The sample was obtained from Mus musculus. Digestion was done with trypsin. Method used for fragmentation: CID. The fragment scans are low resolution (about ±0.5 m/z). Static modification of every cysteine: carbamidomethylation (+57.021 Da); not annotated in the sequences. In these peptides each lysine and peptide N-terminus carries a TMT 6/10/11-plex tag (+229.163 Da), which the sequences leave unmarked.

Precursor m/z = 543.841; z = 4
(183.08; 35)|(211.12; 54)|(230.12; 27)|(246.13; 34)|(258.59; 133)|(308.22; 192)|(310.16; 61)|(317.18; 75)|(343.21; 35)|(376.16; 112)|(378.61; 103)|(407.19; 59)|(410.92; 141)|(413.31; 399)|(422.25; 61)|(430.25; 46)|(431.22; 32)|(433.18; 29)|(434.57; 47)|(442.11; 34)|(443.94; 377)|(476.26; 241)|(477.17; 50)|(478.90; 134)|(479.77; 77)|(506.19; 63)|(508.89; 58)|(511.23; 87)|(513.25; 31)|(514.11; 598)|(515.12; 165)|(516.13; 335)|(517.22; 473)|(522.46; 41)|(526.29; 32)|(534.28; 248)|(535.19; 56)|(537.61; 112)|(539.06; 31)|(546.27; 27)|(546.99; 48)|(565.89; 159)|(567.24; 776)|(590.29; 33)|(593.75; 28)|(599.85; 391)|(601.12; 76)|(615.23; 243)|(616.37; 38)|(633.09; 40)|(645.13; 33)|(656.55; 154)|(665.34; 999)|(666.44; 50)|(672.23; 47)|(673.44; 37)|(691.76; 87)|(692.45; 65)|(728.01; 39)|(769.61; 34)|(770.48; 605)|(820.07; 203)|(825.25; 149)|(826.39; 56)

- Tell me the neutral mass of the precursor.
  From (m/z − 1.00728) × 4 we get 2171.335 Da.

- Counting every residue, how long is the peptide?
  It contains 14 residues.

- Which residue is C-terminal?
  K (lysine).

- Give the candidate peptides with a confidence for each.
  SVSCLKPVPIVGTK (almost certain)

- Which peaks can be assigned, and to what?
  y1 +K (376.16), y3 +GT (534.28), b6²⁺ (567.24), b8²⁺ +PV (665.34), b10²⁺ +PI (770.48), b11²⁺ +V (820.07), b8-H2O²⁺ (656.55), y3 M+1 (535.19)

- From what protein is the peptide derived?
  Saccharopine dehydrogenase-like oxidoreductase (Sccpdh, Q8R127), residues 215 to 228.

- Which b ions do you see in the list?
  b6, b8, b10 and b11.

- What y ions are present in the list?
  y1 and y3.

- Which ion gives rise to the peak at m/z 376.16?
  What appears at m/z 376.16 is y1, namely the last residue (K), charge 1+.